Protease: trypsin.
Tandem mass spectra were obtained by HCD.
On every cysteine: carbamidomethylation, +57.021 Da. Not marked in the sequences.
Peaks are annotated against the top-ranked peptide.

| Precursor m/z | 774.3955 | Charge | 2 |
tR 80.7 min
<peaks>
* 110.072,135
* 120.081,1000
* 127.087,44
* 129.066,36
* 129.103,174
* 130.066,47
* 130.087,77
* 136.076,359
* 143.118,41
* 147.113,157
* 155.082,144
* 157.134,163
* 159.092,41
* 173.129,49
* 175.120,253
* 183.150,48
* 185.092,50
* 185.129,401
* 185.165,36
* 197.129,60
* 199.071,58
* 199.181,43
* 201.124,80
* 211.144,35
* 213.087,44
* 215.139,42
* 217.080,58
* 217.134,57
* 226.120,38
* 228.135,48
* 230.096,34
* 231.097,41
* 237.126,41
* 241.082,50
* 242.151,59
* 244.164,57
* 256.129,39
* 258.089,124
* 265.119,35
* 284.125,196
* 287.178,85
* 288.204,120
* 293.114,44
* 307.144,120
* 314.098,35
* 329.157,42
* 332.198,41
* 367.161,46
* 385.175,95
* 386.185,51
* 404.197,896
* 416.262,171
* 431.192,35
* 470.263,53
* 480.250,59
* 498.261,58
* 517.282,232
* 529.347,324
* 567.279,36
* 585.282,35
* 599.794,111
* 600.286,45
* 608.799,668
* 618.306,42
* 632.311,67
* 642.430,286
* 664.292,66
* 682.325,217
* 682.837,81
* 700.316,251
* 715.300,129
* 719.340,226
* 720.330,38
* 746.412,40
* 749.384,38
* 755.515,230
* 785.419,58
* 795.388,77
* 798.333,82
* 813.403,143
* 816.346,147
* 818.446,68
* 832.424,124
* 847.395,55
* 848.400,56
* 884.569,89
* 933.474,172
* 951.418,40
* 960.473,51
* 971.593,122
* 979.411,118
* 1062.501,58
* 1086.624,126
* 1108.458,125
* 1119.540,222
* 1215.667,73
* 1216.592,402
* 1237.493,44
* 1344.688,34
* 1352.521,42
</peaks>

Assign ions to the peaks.
mz,ion
120.08,imm F
127.09,int(PG-CO)
129.10,y1-H2O
130.09,y1-NH3
147.11,y1
155.08,int(PG)
157.13,a2
173.13,int(LS-CO)
183.15,int(IP-CO)
185.13,b2
197.13,int(TL-H2O)
201.12,int(LS)
211.14,int(IP)
213.09,int(ET-H2O)
215.14,int(TL)
230.10,int(PC-CO)
231.10,int(ET)
258.09,int(PC)
284.13,int(PGE)
307.14,y2
332.20,b3
385.18,int(PGET)
386.19,y3-H2O
404.20,y3
431.19,int(FPGE)
517.28,y4
599.79,y11-H2O^2
600.29,y11-NH3^2
608.80,y11^2
632.31,y5
719.34,y6
832.42,y7
933.47,y8
1119.54,y10
1216.59,y11

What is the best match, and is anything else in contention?
LAFPGETLSDIPCK, confident, 99%
Probably mixed in: GRDPSSDTYEEDSELLLQIR/3 at m/z 775.04, with y1 175.12, y2 288.20, b3 329.16, y3 416.26, y4 529.35, y5 642.43, b7 715.30, y6 755.52, b8 816.35, y8 971.59, b9 979.41, y9 1086.62, b10 1108.46, y10 1215.67, b11 1237.49, b12 1352.52